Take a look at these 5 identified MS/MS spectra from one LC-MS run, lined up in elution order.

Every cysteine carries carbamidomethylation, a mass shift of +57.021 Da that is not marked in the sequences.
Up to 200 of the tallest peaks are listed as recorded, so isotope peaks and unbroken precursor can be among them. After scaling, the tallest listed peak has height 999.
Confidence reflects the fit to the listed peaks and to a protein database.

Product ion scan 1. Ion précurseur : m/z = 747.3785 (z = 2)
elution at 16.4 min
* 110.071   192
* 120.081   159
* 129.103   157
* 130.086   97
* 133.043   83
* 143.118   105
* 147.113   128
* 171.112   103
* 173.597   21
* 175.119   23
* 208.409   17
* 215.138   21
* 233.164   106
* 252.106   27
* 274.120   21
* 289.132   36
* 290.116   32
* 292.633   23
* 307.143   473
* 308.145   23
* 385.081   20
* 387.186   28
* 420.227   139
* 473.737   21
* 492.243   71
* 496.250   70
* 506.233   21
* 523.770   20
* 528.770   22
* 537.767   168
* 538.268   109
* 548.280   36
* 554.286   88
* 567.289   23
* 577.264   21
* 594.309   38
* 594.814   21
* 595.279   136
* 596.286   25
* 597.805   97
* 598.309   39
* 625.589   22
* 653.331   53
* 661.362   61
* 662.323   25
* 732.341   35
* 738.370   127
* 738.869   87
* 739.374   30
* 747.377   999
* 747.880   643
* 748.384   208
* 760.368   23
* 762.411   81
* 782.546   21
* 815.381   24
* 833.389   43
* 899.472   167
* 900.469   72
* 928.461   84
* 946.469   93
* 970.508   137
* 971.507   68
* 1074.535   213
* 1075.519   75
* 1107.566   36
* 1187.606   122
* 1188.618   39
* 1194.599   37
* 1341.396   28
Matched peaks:
y1 +K	147.113
y2 +C	307.143
y3 +I	420.227
y4 +Q	548.280
y5 +I	661.362
y6 +T	762.411
y7 +H	899.472
y8 +A	970.508
y9 +H	1107.566
y9++	554.286
y10 +S	1194.599
y10++	597.805
y11++ +E	662.323
b2 +GL	171.112
b4 +ES	387.186
b6 +HA	595.279
b7 +H	732.341
b8 +T	833.389
b9 +I	946.469
b9++	473.737
b10 +Q	1074.535
b10++	537.767
b11 +I	1187.606
b11++	594.309
y1-H2O	129.103
y1-NH3	130.086
y2-H2O	289.132
y2-NH3	290.116
b5-H2O	506.233
b6-H2O	577.264
b8-H2O	815.381
b9-H2O	928.461
b10-H2O++	528.770
a2	143.118
a6	567.289
prec-H2O++	738.370
prec++	747.377
int TI	215.138
int IC	274.120
H immonium	110.071
C(cam) immonium	133.043
y2 isotope	308.145
b10++ isotope	538.268
b11++ isotope	594.814
b6 isotope	596.286
y10++ isotope	598.309
prec-H2O++ isotope	738.869
prec-H2O++ 2nd isotope	739.374
prec++ isotope	747.880
prec++ 2nd isotope	748.384
y7 isotope	900.469
y8 isotope	971.507
b11 isotope	1188.618
Plausible peptides:
  GLESHAHTIQICK - 99%
Elemental formula: C63H104N20O20S; Explained intensity: 88%; Cleavages seen: 11 of 12

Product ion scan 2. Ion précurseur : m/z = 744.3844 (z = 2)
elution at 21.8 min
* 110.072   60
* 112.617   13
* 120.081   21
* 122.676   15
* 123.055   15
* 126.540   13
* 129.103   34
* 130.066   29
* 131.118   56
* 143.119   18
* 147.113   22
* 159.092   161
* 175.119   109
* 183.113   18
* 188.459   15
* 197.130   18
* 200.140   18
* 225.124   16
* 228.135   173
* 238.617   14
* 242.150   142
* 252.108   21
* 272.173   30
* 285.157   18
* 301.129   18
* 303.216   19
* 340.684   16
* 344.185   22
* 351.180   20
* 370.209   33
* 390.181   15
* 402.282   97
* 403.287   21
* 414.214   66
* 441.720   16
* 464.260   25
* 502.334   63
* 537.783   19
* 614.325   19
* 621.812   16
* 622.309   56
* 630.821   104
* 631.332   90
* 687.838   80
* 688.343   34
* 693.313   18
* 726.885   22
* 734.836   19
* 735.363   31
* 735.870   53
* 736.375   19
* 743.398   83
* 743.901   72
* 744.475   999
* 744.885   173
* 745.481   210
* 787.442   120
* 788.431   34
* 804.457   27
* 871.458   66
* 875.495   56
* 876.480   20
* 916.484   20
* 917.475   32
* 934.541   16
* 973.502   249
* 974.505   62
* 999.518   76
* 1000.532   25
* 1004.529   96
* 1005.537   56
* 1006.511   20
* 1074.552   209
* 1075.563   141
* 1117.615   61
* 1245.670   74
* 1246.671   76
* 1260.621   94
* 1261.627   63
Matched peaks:
y1 +K	147.113
y2 +R	303.216
y3 +V	402.282
y7	787.442
y8 +E	916.484
y9 +G	973.502
y10 +T	1074.552
y10++	537.783
y11 +W	1260.621
y11++	630.821
y12++ +N	687.838
b2 +IN	228.135
b3 +W	414.214
y1-H2O	129.103
y5-NH3	614.325
y11-H2O++	621.812
y11-NH3++	622.309
a2	200.140
prec-NH3++	735.870
int NW	301.129
W immonium	159.092
y3 isotope	403.287
y12++ isotope	688.343
prec-NH3++ isotope	736.375
y9 isotope	974.505
y10 isotope	1075.563
y11 isotope	1261.627
Plausible peptides:
  INWTGEGVNDVRK - 99%
Elemental formula: C64H102N20O21; Explained intensity: 38%; Cleavages seen: 9 of 12

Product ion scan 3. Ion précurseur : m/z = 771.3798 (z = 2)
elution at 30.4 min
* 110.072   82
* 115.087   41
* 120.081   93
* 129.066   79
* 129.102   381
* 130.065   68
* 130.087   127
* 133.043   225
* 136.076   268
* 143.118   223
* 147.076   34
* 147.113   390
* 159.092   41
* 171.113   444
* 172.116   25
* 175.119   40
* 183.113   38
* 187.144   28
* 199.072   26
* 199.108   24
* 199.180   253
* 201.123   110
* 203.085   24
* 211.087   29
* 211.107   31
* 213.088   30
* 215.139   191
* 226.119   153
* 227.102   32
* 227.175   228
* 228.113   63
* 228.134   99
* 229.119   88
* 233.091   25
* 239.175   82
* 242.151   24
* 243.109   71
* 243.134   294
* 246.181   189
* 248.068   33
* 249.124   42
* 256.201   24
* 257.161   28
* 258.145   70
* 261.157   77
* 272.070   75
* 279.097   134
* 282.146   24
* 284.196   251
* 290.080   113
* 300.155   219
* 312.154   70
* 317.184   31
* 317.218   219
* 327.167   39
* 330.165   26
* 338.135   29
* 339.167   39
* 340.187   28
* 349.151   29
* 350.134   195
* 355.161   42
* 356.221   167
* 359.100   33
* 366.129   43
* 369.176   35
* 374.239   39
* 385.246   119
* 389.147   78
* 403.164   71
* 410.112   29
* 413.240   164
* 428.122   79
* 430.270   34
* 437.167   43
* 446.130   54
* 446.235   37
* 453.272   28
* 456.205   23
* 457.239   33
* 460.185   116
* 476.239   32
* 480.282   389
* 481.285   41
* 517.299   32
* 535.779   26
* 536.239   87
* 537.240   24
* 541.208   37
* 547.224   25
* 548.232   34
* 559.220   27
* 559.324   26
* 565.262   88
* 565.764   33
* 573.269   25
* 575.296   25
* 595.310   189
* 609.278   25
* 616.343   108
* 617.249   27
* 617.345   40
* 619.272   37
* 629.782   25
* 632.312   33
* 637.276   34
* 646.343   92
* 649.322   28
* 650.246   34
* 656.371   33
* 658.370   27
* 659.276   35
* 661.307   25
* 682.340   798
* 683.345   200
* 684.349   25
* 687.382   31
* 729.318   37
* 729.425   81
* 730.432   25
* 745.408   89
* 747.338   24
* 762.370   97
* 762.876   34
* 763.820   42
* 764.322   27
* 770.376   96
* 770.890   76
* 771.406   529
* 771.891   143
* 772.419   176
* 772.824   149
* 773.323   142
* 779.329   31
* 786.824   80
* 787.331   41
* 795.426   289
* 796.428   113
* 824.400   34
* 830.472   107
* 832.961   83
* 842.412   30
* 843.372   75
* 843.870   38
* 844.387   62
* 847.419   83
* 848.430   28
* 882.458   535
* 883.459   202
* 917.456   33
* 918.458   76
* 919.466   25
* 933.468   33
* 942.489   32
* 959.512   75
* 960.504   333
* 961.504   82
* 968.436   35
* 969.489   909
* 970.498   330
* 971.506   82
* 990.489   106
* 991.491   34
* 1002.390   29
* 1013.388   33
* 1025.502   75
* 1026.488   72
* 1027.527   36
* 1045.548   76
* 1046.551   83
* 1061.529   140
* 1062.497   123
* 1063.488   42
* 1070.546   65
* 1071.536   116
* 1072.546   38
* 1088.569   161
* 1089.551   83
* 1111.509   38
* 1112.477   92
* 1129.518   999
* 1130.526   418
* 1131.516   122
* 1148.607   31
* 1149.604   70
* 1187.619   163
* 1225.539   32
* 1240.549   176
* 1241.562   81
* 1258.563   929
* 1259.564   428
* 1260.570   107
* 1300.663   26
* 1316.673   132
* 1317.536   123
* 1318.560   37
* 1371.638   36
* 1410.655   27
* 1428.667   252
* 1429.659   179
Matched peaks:
y1 +K	147.113
y2 +V	246.181
y3 +A	317.218
y4 +Y	480.282
y5 +D	595.310
y6 +S	682.340
y7 +I	795.426
y8 +S	882.458
y9 +S	969.489
y10 +C	1129.518
y10++	565.262
y11 +E	1258.563
y11++	629.782
y12 +I	1371.638
y13 +G	1428.667
b2 +IG	171.113
b3 +I	284.196
b4 +E	413.240
b5 +C	573.269
b7 +SS	747.338
b11	1225.539
y1-H2O	129.102
y1-NH3	130.087
y9-H2O++	476.239
y10-H2O	1111.509
y11-H2O	1240.549
y13-H2O	1410.655
b7-H2O	729.318
b8-H2O	842.412
a2	143.118
a3	256.201
a4	385.246
prec-H2O++	762.370
int SI-H2O	183.113
int SI	201.123
int IE-CO	215.139
int IE	243.134
int CS	248.068
int EC-H2O	272.070
int DY	279.097
int GIE-H2O	282.146
int EC	290.080
int GIE	300.155
int DYA	350.134
int SDY	366.129
int IEC	403.164
int SDYA	437.167
int GIEC	460.185
C(cam) immonium	133.043
Y immonium	136.076
b2 isotope	172.116
y4 isotope	481.285
y10++ isotope	565.764
y6 isotope	683.345
y6 2nd isotope	684.349
prec-H2O++ isotope	762.876
y7 isotope	796.428
y8 isotope	883.459
y9 isotope	970.498
y9 2nd isotope	971.506
y10 isotope	1130.526
y11-H2O isotope	1241.562
y11 isotope	1259.564
y11 2nd isotope	1260.570
y13 isotope	1429.659
Plausible peptides:
  IGIECSSISDYAVK - 99%
Elemental formula: C66H108N16O24S; Explained intensity: 59%; Cleavages seen: 13 of 13

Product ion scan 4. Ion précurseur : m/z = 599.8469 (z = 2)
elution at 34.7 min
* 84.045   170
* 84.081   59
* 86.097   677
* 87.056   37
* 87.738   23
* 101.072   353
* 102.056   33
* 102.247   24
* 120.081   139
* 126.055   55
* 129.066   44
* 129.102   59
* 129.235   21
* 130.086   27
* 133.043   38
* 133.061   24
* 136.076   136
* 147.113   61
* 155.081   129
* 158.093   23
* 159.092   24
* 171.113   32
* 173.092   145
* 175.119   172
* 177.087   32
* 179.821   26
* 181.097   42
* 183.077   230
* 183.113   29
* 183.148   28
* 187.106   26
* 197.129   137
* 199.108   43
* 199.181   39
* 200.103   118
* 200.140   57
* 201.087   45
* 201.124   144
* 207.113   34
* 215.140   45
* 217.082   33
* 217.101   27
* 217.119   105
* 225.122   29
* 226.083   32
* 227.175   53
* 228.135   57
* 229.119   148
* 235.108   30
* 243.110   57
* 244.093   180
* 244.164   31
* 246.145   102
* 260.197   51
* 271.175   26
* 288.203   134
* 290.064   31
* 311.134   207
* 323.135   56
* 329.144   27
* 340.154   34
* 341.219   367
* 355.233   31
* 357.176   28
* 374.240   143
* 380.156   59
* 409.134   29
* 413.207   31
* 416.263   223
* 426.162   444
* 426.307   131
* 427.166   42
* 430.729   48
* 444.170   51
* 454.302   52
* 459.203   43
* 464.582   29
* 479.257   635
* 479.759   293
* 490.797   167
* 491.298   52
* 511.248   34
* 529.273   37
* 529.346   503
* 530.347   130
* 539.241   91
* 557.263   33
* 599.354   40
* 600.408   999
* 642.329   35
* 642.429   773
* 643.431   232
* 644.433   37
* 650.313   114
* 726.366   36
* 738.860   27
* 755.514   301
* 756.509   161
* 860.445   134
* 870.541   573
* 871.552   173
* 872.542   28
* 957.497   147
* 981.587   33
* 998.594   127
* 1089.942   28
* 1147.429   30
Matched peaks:
y1 +R	175.119
y2 +L	288.203
y3 +Q	416.263
y4 +L	529.346
y5 +I	642.429
y6 +I	755.514
y7 +D	870.541
y8 +Q	998.594
b2 +EA	201.087
b3 +Q	329.144
b4 +D	444.170
b5 +I	557.263
y1-NH3	158.093
y2-NH3	271.175
y8-H2O++	490.797
b2-H2O	183.077
b3-H2O	311.134
b4-H2O	426.162
b5-H2O	539.241
a1	102.056
a2	173.092
int II-CO	199.181
int AQ	200.103
int DI-CO	201.124
int II	227.175
int DI	229.119
int QD	244.093
int ILQ	355.233
int QDI	357.176
E-H2O immonium	84.045
L/I immonium	86.097
Q immonium	101.072
b4-H2O isotope	427.166
y8-H2O++ isotope	491.298
y4 isotope	530.347
y5 isotope	643.431
y5 2nd isotope	644.433
y7 isotope	871.552
Plausible peptides:
  EAQDIILQLR - 90%
Elemental formula: C52H91N15O17; Explained intensity: 54%; Cleavages seen: 8 of 9

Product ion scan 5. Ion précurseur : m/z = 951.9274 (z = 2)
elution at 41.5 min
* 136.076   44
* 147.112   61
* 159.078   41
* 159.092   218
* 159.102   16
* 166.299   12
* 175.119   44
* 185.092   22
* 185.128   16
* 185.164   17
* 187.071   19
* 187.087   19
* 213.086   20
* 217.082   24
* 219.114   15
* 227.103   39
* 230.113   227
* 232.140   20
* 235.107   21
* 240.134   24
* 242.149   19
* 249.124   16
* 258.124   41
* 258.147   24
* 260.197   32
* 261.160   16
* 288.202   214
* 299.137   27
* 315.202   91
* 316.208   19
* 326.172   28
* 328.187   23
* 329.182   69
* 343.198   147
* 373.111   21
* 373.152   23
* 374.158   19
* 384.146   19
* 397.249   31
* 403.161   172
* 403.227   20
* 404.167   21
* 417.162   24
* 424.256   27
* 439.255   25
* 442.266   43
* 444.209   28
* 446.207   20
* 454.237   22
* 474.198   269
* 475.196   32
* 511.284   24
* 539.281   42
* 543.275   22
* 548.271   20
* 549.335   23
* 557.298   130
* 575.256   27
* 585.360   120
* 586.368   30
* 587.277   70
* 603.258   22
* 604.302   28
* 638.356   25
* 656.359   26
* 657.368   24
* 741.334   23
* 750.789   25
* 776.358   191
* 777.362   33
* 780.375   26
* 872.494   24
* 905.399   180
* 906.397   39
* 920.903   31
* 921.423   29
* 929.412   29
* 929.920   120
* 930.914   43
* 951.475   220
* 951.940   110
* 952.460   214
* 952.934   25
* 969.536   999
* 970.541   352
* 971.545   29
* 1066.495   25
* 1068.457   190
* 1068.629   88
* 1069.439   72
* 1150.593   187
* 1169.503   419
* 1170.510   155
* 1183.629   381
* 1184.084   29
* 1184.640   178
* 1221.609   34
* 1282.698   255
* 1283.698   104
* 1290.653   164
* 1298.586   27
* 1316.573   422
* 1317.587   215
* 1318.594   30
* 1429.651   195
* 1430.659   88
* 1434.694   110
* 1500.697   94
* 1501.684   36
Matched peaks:
y1 +R	175.119
y2 +I	288.202
y3 +D	403.227
y5 +SN	604.302
y7 +GN[Deamidated]	776.358
y8 +E	905.399
y9 +Y	1068.457
y10 +T	1169.503
y11 +F	1316.573
y12 +L	1429.651
y13 +A	1500.697
b2 +TD	217.082
b3 +W	403.161
b4 +A	474.198
b5 +L	587.277
int DWA	373.152
Y immonium	136.076
W immonium	159.092
b3 isotope	404.167
y7 isotope	777.362
y8 isotope	906.397
y10 isotope	1170.510
y11 isotope	1317.587
y11 2nd isotope	1318.594
y12 isotope	1430.659
Plausible peptides:
  TDWALFTYEGN[Deamidated]SNDIR - 90%
  TDWALFTYEGNSN[Deamidated]DIR - 5%
The site of the modification is ambiguous.
Elemental formula: C84H119N21O30; Explained intensity: 36%; Cleavages seen: 12 of 15

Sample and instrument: Organism(s): Homo sapiens. Conditions of this sample: run type: fraction series; strain: Hep3B; material: cells; health: hepatocellular carcinoma; method: Q Exactive, data-dependent LC-MS/MS; fraction: fraction 4. The fragmentation method was HCD.